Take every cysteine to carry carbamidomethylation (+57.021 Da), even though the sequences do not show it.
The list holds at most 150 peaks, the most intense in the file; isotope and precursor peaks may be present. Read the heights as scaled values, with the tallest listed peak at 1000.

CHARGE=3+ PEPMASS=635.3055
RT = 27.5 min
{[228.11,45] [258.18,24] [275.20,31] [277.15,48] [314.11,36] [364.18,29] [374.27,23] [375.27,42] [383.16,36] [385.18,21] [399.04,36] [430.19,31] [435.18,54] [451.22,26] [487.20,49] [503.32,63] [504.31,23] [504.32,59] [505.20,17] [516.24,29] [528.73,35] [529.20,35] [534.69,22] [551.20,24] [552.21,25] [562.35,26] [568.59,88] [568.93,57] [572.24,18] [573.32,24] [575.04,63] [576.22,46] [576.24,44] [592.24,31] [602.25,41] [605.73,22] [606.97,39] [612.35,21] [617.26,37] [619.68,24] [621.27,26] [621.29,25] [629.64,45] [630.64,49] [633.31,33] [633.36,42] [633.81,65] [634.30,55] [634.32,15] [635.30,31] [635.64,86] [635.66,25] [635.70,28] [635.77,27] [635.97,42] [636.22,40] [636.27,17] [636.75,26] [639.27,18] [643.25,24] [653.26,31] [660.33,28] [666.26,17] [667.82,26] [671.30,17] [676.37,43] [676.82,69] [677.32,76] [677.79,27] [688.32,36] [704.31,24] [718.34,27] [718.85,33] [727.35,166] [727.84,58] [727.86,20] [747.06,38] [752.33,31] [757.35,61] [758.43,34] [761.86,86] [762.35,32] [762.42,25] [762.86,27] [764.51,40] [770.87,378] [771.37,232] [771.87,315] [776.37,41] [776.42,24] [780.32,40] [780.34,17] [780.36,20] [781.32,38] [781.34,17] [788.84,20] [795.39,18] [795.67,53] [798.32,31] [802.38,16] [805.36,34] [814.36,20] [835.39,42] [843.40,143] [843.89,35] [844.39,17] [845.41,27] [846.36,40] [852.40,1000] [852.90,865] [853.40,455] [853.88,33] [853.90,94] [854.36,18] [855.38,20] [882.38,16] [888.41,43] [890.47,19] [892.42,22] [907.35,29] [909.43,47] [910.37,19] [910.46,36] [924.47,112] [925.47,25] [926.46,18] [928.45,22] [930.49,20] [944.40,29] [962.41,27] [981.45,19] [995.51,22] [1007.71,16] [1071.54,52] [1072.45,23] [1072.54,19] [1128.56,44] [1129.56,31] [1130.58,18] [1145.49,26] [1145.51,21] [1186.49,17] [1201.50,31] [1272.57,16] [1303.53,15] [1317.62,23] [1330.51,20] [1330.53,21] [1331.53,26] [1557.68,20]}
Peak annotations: 374.27: y3 +VKK, 503.32: y4 +E, 924.47: y7 +YEE, 1071.54: y8 +F, 1128.56: y9 +G, 633.31: y10^2 +H, 676.82: y11^2 +S, 727.35: y12^2 +T, 770.87: y13^2 +S, 852.40: y14^2 +Y, 364.18: b3 +SLY, 451.22: b4 +S, 776.37: b7 +TSH, 1272.57: b11, 258.18: y2-NH3, 667.82: y11-H2O^2, 718.34: y12-H2O^2, 718.85: y12-NH3^2, 761.86: y13-H2O^2, 843.40: y14-H2O^2, 621.29: b6-H2O, 629.64: parent-NH3^3, 277.15: int LY, 383.16: int TSHG, 551.20: int YEEE, 677.32: y11^2+i, 762.35: y13-H2O^2+i, 771.37: y13^2+i, 771.87: y13^2+2i, 852.90: y14^2+i, 853.40: y14^2+2i, 853.90: y14^2+3i, 925.47: y7+i, 1072.54: y8+i, 1129.56: y9+i
Candidates:
  SLYSTSHGFYEEEVKK [99%]
Modifications: none; Molecular formula: C86H126N20O29; Calculated monoisotopic mass: 1902.9000 Da; Intensity explained: 57%; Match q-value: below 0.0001; Taxon: Homo sapiens; Peptide ends: one end was not made by the enzyme; Order not fixed by the main ion series: S1-L2, Y10-E11, V14-K16

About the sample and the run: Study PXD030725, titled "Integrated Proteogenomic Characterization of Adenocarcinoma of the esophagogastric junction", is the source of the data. The origin of the sample is Homo sapiens. Digestion: trypsin. MS instrument: autoflex.